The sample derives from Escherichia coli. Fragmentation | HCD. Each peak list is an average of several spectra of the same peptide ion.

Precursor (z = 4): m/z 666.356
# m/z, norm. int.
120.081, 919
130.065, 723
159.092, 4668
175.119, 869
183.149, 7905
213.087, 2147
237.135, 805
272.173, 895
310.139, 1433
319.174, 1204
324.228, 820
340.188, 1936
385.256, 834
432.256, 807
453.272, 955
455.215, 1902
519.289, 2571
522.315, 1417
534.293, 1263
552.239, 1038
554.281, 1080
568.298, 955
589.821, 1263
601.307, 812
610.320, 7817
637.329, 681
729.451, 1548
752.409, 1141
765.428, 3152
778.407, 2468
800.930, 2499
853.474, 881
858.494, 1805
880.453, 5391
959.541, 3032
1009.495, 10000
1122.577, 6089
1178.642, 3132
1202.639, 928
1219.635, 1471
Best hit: VHAEDIILGNPPDIPEVTMVHLPR (prob. 0.90)
Modified residues: none | Intensity explained: 25% | Bond coverage: 10 of 23 | Source protein: AsmA family protein YhjG (yhjG, P37645) | Residues: 78-101 | Organism: Escherichia coli | Stretches of unproven order: V1-H2, A3-D5, L8-N10, P11-I14, P15-V17, T18-V20
Peak assignments: 1178.642 -> y10, 800.930 -> y14 2+, 778.407 -> b7, 340.188 -> IPE internal, 455.215 -> DIPE internal, 310.139 -> PPD internal, 522.315 -> y4, 534.293 -> y14 3+, 589.821 -> y10 2+, 552.239 -> b5, 272.173 -> y2, 853.474 -> y7, 175.119 -> y1, 385.256 -> y3, 237.135 -> b2